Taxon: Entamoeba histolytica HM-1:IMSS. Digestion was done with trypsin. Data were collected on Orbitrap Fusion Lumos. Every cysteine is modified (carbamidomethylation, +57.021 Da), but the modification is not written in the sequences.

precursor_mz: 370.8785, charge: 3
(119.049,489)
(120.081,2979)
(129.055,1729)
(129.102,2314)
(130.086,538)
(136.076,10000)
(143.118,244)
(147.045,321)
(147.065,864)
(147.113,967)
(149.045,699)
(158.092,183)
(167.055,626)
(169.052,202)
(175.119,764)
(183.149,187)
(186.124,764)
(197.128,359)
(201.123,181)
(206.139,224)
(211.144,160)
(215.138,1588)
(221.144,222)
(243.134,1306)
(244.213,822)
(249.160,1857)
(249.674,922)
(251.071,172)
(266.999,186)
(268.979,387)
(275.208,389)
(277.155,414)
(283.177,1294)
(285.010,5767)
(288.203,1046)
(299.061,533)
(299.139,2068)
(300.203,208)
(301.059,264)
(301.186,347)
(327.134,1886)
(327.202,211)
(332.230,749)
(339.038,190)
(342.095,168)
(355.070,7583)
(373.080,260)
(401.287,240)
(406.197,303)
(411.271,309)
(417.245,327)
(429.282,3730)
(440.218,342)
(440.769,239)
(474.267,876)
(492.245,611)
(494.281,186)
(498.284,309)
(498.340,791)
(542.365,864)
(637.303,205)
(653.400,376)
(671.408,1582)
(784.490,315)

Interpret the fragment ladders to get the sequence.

With a charge of 3+, the precursor at m/z 370.8785 amounts to 1109.614 Da as a neutral molecule.

y ladder, read from the C-terminal end, beginning with water plus a proton (19.018):
y1 147.113: +128.095 = K
y2 275.208: +128.095 = K
y3 332.230: +57.022 = G
y4 429.282: +97.052 = P
y5 542.365: +113.083 = L/I
y6 671.408: +129.043 = E
y7 784.490: +113.082 = L/I
Taking the last y ion from MH+ leaves 326.13 = maybe Y + Y

b series, reading in from the N-terminus, initial value a proton (1.007):
b2 327.134: +326.127 = maybe Y + Y
b3 440.218: +113.084 = L/I

Combined: (326.127 Da)LELPGKK. These steps give only the mass of each gap. Each L may be isoleucine.

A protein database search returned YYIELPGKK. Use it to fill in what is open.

326.127 Da is YY, whose residues add up to 326.127.
Peptide mass: 1109.612 Da (calculated).

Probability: 99%
Peak identities: {"147.113": "y1", "275.208": "y2", "332.230": "y3", "429.282": "y4", "542.365": "y5", "671.408": "y6", "784.490": "y7", "327.134": "b2", "440.218": "b3", "129.102": "y1-H2O", "130.086": "y1-NH3", "411.271": "y4-H2O", "653.400": "y6-H2O", "327.202": "y6-H2O++", "299.139": "a2", "283.177": "int(PGK)", "406.197": "int(YIE)", "136.076": "Imm-Y"}